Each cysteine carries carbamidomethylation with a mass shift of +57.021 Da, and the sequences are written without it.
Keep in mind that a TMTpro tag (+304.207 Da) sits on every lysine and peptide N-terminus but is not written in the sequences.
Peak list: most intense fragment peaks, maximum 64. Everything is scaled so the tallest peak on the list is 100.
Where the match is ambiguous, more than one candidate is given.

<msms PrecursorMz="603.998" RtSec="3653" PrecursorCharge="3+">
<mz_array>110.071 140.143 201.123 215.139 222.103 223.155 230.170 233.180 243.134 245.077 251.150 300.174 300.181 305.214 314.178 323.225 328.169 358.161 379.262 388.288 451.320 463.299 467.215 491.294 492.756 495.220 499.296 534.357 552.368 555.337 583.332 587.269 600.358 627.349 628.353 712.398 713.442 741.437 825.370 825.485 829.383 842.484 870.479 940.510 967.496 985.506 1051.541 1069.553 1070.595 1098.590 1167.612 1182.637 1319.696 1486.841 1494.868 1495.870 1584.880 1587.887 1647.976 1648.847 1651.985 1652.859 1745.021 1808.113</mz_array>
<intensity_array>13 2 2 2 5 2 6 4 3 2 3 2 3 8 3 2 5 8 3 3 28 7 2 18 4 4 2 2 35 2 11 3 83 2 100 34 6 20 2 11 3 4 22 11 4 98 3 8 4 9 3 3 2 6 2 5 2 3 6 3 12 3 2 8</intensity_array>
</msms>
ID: WHLEDLCTK (prob. 0.99)
Mods: only the fixed ones
Elemental formula: C69[13C]14H130N16[15N]4O22S
Calculated mass: 1808.9740 Da
Matched intensity: 82%
Cleavages seen: 8 of 8
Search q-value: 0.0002
Precursor neutral mass: 1808.972 Da
Fragment annotation: H immonium = 110.071, int LE-CO = 215.139, int HL-CO = 223.155, int LE = 243.134, int ED = 245.077, int HL = 251.150, intact tag = 305.214, int LED = 358.161, y(1) = 451.320, a(1) = 463.299, b(1) = 491.294, int HLED = 495.220, y(2)-H2O = 534.357, y(2) = 552.368, a(2) = 600.358, b(2) = 628.353, y(3) = 712.398, a(3) = 713.442, b(3) = 741.437, y(4) = 825.485, a(4) = 842.484, b(4) = 870.479, y(5) = 940.510, b(5)-H2O = 967.496, b(5) = 985.506, y(6)-H2O = 1051.541, y(6) = 1069.553, a(6) = 1070.595, b(6) = 1098.590, y(7) = 1182.637, y(8) = 1319.696

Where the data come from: Derived from Rattus norvegicus. Proteins were digested with trypsin. Spectrometer: Q Exactive HF.